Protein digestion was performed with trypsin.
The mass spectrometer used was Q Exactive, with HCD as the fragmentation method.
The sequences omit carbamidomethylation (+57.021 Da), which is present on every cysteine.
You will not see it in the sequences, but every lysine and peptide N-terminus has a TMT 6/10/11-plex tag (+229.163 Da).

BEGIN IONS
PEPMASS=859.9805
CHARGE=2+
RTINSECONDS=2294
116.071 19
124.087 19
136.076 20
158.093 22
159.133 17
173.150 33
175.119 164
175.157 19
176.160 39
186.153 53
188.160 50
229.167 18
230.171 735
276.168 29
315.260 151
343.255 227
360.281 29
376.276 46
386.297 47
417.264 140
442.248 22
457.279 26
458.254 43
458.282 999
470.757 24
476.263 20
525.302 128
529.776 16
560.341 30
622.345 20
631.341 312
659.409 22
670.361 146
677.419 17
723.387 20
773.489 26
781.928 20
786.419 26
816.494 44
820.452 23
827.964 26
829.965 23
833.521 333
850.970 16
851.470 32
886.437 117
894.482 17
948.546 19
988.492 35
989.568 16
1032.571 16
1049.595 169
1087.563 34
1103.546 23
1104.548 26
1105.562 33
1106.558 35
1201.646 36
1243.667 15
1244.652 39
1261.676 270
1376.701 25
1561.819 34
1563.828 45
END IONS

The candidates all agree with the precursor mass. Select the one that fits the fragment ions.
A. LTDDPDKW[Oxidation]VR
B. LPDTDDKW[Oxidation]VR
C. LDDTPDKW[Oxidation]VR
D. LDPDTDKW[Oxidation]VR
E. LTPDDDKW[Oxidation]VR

D

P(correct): 0.90
Fragment ions: 458.282: b2 | 230.171: whole tag | 833.521: y4 | 631.341: y8++ | 1261.676: y8 | 343.255: b1 | 1049.595: y6 | 175.119: y1 | 315.260: a1 | 670.361: b4 | 525.302: y6++ | 886.437: b6 | 816.494: y4-NH3 | 458.254: y3-H2O | 1244.652: y8-NH3 | 988.492: int PDTDKW[Oxidation] | 851.470: p-NH3++ | 560.341: int KW[Oxidation] | 786.419: int PDTDK | 1376.701: y9 | 158.093: y1-NH3 | 659.409: int KW[Oxidation]V | 476.263: y3 | 723.387: b8++ | 948.546: y5 | 850.970: p-H2O++ | 1032.571: y6-NH3 | 1243.667: y8-H2O